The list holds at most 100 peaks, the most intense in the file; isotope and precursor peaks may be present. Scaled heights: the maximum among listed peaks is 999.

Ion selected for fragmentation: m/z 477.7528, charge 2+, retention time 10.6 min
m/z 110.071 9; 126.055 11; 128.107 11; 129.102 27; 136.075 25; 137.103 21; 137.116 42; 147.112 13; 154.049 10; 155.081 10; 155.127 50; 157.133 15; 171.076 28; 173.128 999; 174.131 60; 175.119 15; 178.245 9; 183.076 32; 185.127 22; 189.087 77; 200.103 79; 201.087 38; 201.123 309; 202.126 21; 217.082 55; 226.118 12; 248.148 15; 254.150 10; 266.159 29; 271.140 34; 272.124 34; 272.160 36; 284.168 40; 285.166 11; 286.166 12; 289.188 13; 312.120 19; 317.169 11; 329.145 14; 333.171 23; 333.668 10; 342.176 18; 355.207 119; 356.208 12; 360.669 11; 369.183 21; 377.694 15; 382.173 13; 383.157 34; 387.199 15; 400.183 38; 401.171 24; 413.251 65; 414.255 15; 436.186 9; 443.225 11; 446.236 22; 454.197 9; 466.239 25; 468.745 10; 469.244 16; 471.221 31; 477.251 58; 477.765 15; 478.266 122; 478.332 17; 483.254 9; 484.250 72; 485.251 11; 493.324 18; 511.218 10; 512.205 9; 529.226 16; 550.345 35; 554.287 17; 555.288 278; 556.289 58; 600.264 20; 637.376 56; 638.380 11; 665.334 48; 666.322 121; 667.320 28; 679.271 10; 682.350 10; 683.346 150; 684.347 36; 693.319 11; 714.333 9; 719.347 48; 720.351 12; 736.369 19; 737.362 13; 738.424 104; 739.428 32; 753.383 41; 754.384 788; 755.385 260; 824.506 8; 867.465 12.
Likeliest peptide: SLAQAEAEK[Label:13C(6)15N(2)]
ID confidence: 99%
Formula: C33[13C]6H67N9[15N]2O16; Calculated monoisotopic mass: 953.4909 Da; Error: +0.1 ppm; Matched intensity: 75%; Bonds covered: 8 of 8; Protein: Plectin (PLEC, Q15149); Neutral mass: 953.491 Da
Fragment assignments: y1-H2O = 137.116, y1 = 155.127, LA-CO internal = 157.133, a2 = 173.128, a2 iso1 = 174.131, AE-H2O internal = 183.076, LA internal = 185.127, AQ internal = 200.103, AE internal = 201.087, b2 = 201.123, b2 iso1 = 202.126, b3-H2O = 254.150, y2-H2O = 266.159, AQA internal = 271.140, AEA internal = 272.124, b3 = 272.160, y2 = 284.168, QAE internal = 329.145, y6-H2O++ = 333.171, y6++ = 342.176, y3 = 355.207, y3 iso1 = 356.208, y7-NH3++ = 369.183, y7++ = 377.694, AQAE internal = 400.183, y4-H2O = 466.239, parent-H2O++ = 468.745, parent-NH3++ = 469.244, y4 = 484.250, y4 iso1 = 485.251, y5 = 555.288, y5 iso1 = 556.289, y6-H2O = 665.334, y6-NH3 = 666.322, y6-NH3 iso1 = 667.320, y6 = 683.346, y6 iso1 = 684.347, y7-H2O = 736.369, y7-NH3 = 737.362, y7 = 754.384, y7 iso1 = 755.385, y8 = 867.465

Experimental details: In terms of species, the sample is from Homo sapiens. Conditions of this sample: strain: PC-3; material: cells; extract: streptavidin pull-down of APEX-biotinylated proteins; silac mix: light empty-vector APEX control and heavy APEX-G3BP1. enzyme=trypsin. Fragmentation by HCD; spectra measured on Orbitrap Fusion Lumos.